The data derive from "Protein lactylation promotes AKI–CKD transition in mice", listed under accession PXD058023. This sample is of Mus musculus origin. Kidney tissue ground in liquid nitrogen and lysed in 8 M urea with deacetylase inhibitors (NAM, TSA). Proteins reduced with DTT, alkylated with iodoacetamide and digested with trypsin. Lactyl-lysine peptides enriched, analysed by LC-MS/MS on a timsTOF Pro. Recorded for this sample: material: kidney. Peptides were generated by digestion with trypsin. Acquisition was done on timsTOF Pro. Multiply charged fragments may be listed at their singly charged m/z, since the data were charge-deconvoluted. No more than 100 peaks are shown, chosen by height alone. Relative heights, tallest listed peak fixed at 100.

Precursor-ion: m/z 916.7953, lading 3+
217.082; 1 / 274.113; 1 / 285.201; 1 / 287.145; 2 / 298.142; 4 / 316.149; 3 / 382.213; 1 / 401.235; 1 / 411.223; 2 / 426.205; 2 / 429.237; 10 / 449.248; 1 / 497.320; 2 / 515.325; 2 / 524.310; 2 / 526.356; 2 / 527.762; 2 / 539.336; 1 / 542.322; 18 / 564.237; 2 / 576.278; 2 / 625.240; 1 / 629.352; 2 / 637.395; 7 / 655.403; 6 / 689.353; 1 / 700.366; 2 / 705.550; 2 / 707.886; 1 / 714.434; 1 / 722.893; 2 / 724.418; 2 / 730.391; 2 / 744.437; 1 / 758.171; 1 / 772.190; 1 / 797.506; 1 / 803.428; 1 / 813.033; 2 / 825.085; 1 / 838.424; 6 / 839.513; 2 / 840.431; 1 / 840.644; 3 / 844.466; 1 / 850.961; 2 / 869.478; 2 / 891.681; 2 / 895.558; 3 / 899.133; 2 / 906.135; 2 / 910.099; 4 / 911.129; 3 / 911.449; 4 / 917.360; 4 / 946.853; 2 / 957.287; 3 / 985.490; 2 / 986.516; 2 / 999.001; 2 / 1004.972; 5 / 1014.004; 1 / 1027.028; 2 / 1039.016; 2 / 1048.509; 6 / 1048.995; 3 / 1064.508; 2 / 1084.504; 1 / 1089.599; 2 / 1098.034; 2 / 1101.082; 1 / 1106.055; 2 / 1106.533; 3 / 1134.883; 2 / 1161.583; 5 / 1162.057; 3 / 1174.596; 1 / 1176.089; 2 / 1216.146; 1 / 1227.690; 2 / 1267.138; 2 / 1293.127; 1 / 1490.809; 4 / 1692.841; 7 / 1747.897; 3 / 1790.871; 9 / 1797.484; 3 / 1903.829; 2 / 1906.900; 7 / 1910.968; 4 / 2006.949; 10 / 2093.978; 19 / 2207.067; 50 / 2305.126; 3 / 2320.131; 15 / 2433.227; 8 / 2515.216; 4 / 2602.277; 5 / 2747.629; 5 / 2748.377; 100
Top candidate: ESVLIISTDPAHNISDAFDQK(hib)FSK
Probability correct: 80%
Runners-up: ESVLIISTDPAHNISDAFDQKFSK(hib) 5%
Species: Mus musculus
Measured neutral mass: 2747.364 Da
Fragment assignments (best match):
2748.377 → p
2207.067 → y19
2093.978 → y18
542.322 → b5
2320.131 → y20
429.237 → b4
2006.949 → y17
1790.871 → y15
2433.227 → y21
637.395 → b6-H2O
1692.841 → b16
655.403 → b6
838.424 → y6
1004.972 → b19-NH3++
2602.277 → b23
1490.809 → b14
2515.216 → b22
298.142 → b3-H2O
1910.968 → b18
316.149 → b3
911.129 → p-NH3+++
524.310 → b5-H2O
724.418 → b7-H2O
1176.089 → b21-NH3++
985.490 → y7
411.223 → b4-H2O
689.353 → b13++
217.082 → b2
1293.127 → b23-NH3++